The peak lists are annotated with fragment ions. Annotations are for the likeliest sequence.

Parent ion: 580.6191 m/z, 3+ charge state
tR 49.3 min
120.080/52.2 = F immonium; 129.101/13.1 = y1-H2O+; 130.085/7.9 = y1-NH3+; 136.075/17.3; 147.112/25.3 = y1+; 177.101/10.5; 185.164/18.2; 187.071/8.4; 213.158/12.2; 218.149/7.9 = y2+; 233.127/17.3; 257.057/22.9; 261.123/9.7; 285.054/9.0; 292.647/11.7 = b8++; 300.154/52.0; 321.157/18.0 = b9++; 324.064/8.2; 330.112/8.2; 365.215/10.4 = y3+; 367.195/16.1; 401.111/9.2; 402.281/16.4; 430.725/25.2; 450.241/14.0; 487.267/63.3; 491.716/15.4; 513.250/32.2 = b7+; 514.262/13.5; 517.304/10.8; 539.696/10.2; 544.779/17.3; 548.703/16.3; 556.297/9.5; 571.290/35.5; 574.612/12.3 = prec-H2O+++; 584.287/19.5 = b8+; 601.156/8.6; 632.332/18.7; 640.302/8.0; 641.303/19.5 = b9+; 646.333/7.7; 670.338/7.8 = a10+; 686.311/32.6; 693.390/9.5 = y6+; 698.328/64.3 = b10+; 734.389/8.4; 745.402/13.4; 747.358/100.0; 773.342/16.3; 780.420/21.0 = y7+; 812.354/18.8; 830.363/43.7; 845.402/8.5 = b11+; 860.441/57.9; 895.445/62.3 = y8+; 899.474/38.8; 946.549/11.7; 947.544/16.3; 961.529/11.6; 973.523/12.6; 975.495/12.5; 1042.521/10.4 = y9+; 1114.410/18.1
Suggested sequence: RGGAGGGAGGFDSTNLFAK (confidence 0.99)
Formula: C74H114N24O25; Precursor mass error: -1.9 ppm; Matched intensity: 31%; Bond coverage: 10 of 18; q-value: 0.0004; Protein: BY PROTMAP: gi|472588648|gb|EMS26120.1| DUF1752 family protein [Rhodosporidium toruloides NP11] gi|647396437|emb|CDR38637.1| RHTO0S03e11628g1_1 [Rhodosporidium toruloides] (FGENESH: predicted gene_17.64, A0A0K3CS61); Residues: 589-607; Order not fixed by the main ion series: R1-G7, T14-L16

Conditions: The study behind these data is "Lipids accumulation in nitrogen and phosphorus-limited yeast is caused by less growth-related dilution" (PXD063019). Species listed for the study: Yarrowia lipolytica and Rhodotorula toruloides. Digestion of the proteins employed trypsin. MS/MS fragmentation: HCD.